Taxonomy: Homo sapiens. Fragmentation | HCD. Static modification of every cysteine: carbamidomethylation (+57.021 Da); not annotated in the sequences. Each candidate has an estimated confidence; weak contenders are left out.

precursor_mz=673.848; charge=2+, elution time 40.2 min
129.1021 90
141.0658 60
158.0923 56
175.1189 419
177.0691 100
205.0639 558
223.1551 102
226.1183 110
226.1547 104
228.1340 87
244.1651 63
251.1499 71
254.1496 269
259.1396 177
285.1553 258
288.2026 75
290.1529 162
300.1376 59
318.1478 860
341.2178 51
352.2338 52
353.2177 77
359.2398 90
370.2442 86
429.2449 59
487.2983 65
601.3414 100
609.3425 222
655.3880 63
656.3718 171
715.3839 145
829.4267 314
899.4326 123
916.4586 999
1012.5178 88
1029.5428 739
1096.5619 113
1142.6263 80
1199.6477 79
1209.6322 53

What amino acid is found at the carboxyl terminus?
The residue is arginine (R).

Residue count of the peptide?
12 residues in total.

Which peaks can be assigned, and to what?
b2-CH4SO 141.07
y1-NH3 158.09
y1 175.12
a2 177.07
b2 205.06
b3-CH4SO 254.15
y2 288.20
a3 290.15
b3-H2O 300.14
b3 318.15
y3 359.24
y4 487.30
y5 601.34
y6 715.38
y7 829.43
y8-NH3 899.43
y8 916.46
y9-NH3 1012.52
y9 1029.54
y10 1142.63
y11 1199.65

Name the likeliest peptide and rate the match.
- M[+15.9949]GLLSNNNQALR (0.99)

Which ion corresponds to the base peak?
You are looking at y8 at m/z 916.4586, which corresponds to the last 8 residues (SNNNQALR), charge 1+.

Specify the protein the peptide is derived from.
Ras GTPase-activating protein-binding protein 1 (G3BP1, Q13283), residues 95 to 106.

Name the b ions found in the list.
b2 and b3.